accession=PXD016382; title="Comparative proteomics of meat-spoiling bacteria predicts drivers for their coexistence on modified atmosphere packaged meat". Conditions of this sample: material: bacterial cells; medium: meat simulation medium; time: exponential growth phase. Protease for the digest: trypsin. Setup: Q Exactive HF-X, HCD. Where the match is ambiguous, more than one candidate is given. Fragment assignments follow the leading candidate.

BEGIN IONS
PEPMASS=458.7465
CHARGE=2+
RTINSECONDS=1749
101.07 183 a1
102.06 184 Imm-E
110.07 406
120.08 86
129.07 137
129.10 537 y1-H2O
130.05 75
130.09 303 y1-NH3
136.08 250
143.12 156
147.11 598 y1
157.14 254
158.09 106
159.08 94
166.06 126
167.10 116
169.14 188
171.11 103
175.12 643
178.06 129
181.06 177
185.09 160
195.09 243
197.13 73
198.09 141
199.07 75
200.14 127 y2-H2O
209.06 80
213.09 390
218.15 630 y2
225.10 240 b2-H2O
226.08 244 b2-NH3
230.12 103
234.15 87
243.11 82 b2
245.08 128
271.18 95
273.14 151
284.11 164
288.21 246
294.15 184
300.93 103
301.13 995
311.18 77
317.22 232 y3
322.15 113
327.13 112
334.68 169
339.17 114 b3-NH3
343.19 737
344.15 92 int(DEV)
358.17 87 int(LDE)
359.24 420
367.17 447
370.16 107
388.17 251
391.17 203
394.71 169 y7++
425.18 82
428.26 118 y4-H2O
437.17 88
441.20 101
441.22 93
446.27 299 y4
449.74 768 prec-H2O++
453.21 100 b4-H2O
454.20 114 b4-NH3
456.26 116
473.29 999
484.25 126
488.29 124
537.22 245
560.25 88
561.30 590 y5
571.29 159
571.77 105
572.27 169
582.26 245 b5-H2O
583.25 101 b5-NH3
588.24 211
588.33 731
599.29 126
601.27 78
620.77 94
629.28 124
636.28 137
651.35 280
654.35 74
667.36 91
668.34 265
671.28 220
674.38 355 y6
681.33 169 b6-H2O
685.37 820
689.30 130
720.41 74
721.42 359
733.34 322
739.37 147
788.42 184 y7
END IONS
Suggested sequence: QNLDEVAK, secure
Modifications: none; Formula: C38H65N11O15; Monoisotopic mass: 915.4662 Da; Mass error: +13.4 ppm; Share of listed intensity explained: 30%; Measured neutral mass: 915.478 Da; Stretches of unproven order: none